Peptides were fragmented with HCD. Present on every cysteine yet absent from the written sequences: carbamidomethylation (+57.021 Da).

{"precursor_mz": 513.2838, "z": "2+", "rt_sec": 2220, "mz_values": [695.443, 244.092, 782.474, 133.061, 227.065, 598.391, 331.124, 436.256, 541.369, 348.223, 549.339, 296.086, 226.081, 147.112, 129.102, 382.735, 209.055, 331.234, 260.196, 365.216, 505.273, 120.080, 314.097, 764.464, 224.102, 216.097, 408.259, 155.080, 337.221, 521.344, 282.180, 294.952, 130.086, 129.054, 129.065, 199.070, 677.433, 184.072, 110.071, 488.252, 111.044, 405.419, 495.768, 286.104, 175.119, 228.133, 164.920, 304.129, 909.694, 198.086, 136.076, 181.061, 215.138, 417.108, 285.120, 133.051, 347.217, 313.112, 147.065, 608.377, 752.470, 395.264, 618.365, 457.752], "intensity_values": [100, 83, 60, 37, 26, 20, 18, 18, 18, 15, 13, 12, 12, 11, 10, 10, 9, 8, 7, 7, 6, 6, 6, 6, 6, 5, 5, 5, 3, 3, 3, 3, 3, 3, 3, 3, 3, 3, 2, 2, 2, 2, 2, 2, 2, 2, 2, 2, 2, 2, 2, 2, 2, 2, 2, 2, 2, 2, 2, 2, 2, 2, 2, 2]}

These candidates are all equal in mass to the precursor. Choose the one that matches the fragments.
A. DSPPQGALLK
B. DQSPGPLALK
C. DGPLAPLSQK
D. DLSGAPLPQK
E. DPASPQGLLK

The answer is B. Matched b and y ion counts: 2 for A, 10 for B, 1 for C, 1 for D and 2 for E.

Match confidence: 99%
Annotated peaks: 129.10 y1-H2O, 130.09 y1-NH3, 147.11 y1, 155.08 internal-PG, 216.10 a2, 226.08 b2-H2O, 227.07 b2-NH3, 244.09 b2, 260.20 y2, 282.18 internal-PLA, 313.11 b3-H2O, 314.10 b3-NH3, 331.12 b3, 331.23 y3, 348.22 y7²⁺, 365.22 internal-PGPL, 382.74 y8-H2O²⁺, 395.26 internal-PLAL, 436.26 internal-PGPLA, 541.37 y5, 549.34 internal-PGPLAL, 598.39 y6, 695.44 y7, 764.46 y8-H2O, 782.47 y8